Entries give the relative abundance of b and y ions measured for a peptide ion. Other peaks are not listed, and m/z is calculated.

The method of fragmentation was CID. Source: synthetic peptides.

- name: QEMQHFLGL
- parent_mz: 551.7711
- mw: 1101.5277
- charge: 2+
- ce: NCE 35
#M/Z	intensity	ion
189.123	86	y2
258.108	17	b2
302.207	25	y3
389.149	14	b3
401.171	30	b6++
423.221	24	y7++
449.276	125	y4
457.713	99	b7++
486.224	999	b8++
517.208	8	b4
586.335	45	y5
654.266	13	b5
714.393	22	y6
801.335	26	b6
845.434	40	y7
914.419	45	b7
971.440	48	b8
974.476	3	y8

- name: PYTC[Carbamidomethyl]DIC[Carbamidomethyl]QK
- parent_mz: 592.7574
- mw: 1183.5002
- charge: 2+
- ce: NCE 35
#M/Z	intensity	ion
261.123	184	b2
275.171	23	y2
332.160	1	y5++
362.171	87	b3
412.175	7	y6++
435.202	145	y3
462.699	32	y7++
522.202	34	b4
544.231	57	y8++
548.286	262	y4
637.229	178	b5
663.313	100	y5
750.313	58	b6
823.344	251	y6
910.343	36	b7
924.391	999	y7
1038.402	42	b8
1087.455	125	y8

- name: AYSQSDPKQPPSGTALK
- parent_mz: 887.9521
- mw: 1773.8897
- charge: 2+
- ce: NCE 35
#M/Z	intensity	ion
260.197	1	y2
322.140	5	b3
331.234	14	y3
432.282	22	y4
439.206	1	b8++
449.753	1	y9++
450.198	15	b4
489.303	12	y5
503.235	3	b9++
513.801	1	y10++
537.230	13	b5
562.327	50	y11++
576.335	9	y6
600.288	4	b11++
619.841	2	y12++
652.257	202	b6
663.357	6	y13++
672.315	2	b13++
673.388	32	y7
722.839	7	b14++
727.386	17	y14++
749.310	28	b7
758.357	22	b15++
770.441	667	y8
814.899	36	b16++
852.434	17	y16++
877.405	19	b8
898.499	13	y9
1005.464	287	b9
1026.594	11	y10
1102.516	9	b10
1123.647	999	y11
1199.569	1	b11
1238.674	27	y12
1286.601	5	b12
1325.706	25	y13
1343.623	3	b13
1444.670	6	b14
1453.765	2	y14
1515.707	16	b15
1540.797	4	y15
1628.792	18	b16

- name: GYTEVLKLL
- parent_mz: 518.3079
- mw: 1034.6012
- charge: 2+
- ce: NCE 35
#M/Z	intensity	ion
221.092	57	b2
245.186	546	y2
322.140	116	b3
357.742	1	y6++
373.281	470	y3
396.219	109	b7++
408.265	304	y7++
451.182	67	b4
452.761	248	b8++
486.365	377	y4
489.797	52	y8++
550.251	263	b5
585.433	201	y5
663.335	600	b6
714.476	170	y6
791.430	705	b7
815.524	229	y7
904.514	999	b8

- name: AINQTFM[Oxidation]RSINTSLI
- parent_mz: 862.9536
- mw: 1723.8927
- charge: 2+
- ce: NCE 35
#M/Z	intensity	ion
245.186	12	y2
332.218	26	y3
433.266	61	y4
452.267	11	y8++
528.278	27	b5
533.261	26	b9++
547.309	100	y5
589.803	27	b10++
599.318	11	y10++
646.824	146	b11++
660.393	75	y6
675.346	162	b6
697.348	868	b12++
740.864	754	b13++
747.425	62	y7
770.893	230	y13++
797.406	999	b14++
822.381	94	b7
827.435	105	y14++
903.526	57	y8
978.483	109	b8
1050.561	40	y9
1065.515	109	b9
1178.599	708	b10
1197.630	45	y10
1292.642	244	b11
1298.677	26	y11
1393.689	186	b12
1426.736	4	y12
1480.721	64	b13
1540.779	10	y13

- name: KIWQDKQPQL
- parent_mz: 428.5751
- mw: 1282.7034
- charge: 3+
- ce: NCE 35
#M/Z	intensity	ion
132.102	40	y1
214.636	2	b3++
242.186	11	b2
260.160	3	y2
278.666	37	b4++
307.187	2	y5++
336.179	20	b5++
357.213	29	y3
364.701	3	y6++
400.227	37	b6++
428.266	1	b3
428.730	1	y7++
464.256	41	b7++
485.272	13	y4
512.782	25	b8++
521.769	44	y8++
556.324	9	b4
576.812	999	b9++
613.367	9	y5
671.351	9	b5
728.394	8	y6
799.446	18	b6
927.505	1	b7
1024.557	1	b8

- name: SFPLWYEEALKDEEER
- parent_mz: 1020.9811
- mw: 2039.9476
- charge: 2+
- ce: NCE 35
#M/Z	intensity	ion
304.162	26	y2
332.160	9	b3
433.204	22	y3
445.245	11	b4
559.770	2	y9++
562.247	99	y4
624.291	3	y10++
631.324	19	b5
677.274	133	y5
705.823	17	y11++
740.361	1	b12++
794.387	10	b6
798.862	121	y12++
805.369	138	y6
855.404	10	y13++
869.404	1	b14++
903.931	999	y14++
918.453	93	y7
923.430	10	b7
933.925	1	b15++
977.465	26	y15++
989.490	126	y8
1052.472	7	b8
1118.532	96	y9
1123.510	14	b9
1236.594	17	b10
1247.575	138	y10
1364.688	5	b11
1410.638	237	y11
1479.715	55	b12
1596.718	67	y12
1608.758	16	b13
1709.802	17	y13
1737.801	24	b14
1806.854	12	y14
1866.843	10	b15

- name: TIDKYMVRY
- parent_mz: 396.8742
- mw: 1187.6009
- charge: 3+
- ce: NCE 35
#M/Z	intensity	ion
169.595	8	y2++
182.081	11	y1
215.139	110	b2
219.129	3	y3++
229.634	1	b4++
284.649	5	y4++
311.166	5	b5++
330.166	4	b3
338.182	20	y2
366.181	8	y5++
376.686	9	b6++
426.220	1	b7++
430.228	19	y6++
437.251	41	y3
458.261	3	b4
487.742	999	y7++
504.271	7	b8++
544.284	128	y8++
568.291	19	y4
621.324	5	b5
731.354	24	y5
752.365	2	b6
859.449	1	y6
974.476	1	y7

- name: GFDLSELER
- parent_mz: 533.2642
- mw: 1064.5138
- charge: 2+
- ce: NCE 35
#M/Z	intensity	ion
175.119	48	y1
205.097	143	b2
304.162	149	y2
317.164	1	y5++
320.124	368	b3
373.706	5	y6++
417.246	177	y3
431.219	43	y7++
433.208	309	b4
504.753	17	y8++
520.240	170	b5
546.288	299	y4
633.320	999	y5
649.283	82	b6
746.404	308	y6
762.367	120	b7
861.431	583	y7
891.409	112	b8

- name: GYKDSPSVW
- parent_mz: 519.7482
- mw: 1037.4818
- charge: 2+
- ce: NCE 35
#M/Z	intensity	ion
205.097	410	y1
221.092	21	b2
304.166	41	y2
349.187	21	b3
368.169	2	b7++
391.198	11	y3
417.703	56	b8++
464.214	19	b4
488.250	128	y4
491.237	6	y8++
551.246	102	b5
575.282	20	y5
648.299	15	b6
690.309	36	y6
735.331	52	b7
818.404	88	y7
834.399	999	b8
981.468	1	y8

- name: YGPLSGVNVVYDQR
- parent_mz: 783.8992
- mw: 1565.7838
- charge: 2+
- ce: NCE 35
#M/Z	intensity	ion
303.178	765	y2
318.145	48	b3
418.204	232	y3
431.229	86	b4
447.227	19	y7++
496.762	6	y8++
518.261	148	b5
525.272	26	y9++
575.282	39	b6
581.268	580	y4
625.330	62	y11++
673.857	999	y12++
674.351	999	b7
680.336	589	y5
702.367	240	y13++
779.405	5	y6
788.394	13	b8
887.462	245	b9
893.448	624	y7
986.531	378	b10
992.516	199	y8
1049.537	912	y9
1136.569	649	y10
1149.594	234	b11
1249.654	43	y11
1264.621	575	b12
1346.706	17	y12
1392.679	71	b13
1403.728	8	y13

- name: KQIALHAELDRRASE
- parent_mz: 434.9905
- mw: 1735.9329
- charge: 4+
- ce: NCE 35
#M/Z	intensity	ion
129.084	51	b2++
148.060	14	y1
231.147	2	b6+++
231.619	1	y4++
235.092	7	y2
245.124	82	y6+++
257.161	6	b2
306.130	5	y3
309.670	999	y5++
335.534	3	b9+++
346.216	82	b6++
349.512	8	y9+++
367.183	14	y6++
370.245	15	b3
381.735	34	b7++
395.199	492	y10+++
423.725	92	y7++
441.282	33	b4
446.256	19	b8++
456.572	94	y12+++
462.231	15	y4
477.944	11	b12+++
488.246	226	y8++
494.267	464	y13+++
502.798	15	b9++
523.765	771	y9++
536.953	408	y14+++
554.366	125	b5
560.311	176	b10++
618.332	21	y5
638.362	2	b11++
648.836	128	y11++
684.355	295	y12++
691.425	7	b6
716.413	4	b12++
733.359	2	y6
740.897	22	y13++
762.462	2	b7
795.447	2	b14++
891.505	1	b8
975.485	12	y8
1046.522	1	y9
1183.581	1	y10